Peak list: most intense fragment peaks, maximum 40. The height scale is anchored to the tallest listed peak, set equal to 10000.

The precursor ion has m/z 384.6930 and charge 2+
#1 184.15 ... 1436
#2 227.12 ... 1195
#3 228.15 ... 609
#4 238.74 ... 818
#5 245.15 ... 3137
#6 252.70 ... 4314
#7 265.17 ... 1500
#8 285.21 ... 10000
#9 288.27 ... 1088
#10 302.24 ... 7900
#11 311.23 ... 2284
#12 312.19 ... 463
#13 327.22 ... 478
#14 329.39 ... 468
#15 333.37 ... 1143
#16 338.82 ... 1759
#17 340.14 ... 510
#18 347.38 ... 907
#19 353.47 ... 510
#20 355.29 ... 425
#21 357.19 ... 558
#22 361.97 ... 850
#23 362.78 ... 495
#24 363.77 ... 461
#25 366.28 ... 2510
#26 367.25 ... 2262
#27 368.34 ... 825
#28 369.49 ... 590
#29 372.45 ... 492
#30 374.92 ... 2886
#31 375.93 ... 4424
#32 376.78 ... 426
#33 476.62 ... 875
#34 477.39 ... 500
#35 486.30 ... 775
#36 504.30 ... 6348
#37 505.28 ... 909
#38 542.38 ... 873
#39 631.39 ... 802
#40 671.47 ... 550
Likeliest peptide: HGATHVF (85%)
Modified residues: none; Molecular formula: C35H49N11O9; Mass error: -0.0 ppm; Share of listed intensity explained: 35%; Observed mass: 767.371 Da; Cleavage: one end was not made by the enzyme
Fragment ions: b4++ (184.15), y2 (265.17), b6++ (302.24), precursor-H2O++ (375.93), b5-H2O (486.30), b5 (504.30), b5 13C (505.28), y6 (631.39)

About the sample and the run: Sample species: Homo sapiens. The sample: strain: HEK293T; material: cells; treatment: bait: MALAT1-targeting guide RNA; method: CARPID proximity labelling, LC-MS/MS. Protein digestion was performed with trypsin. MS2 resolution: low (0.5 m/z tolerance).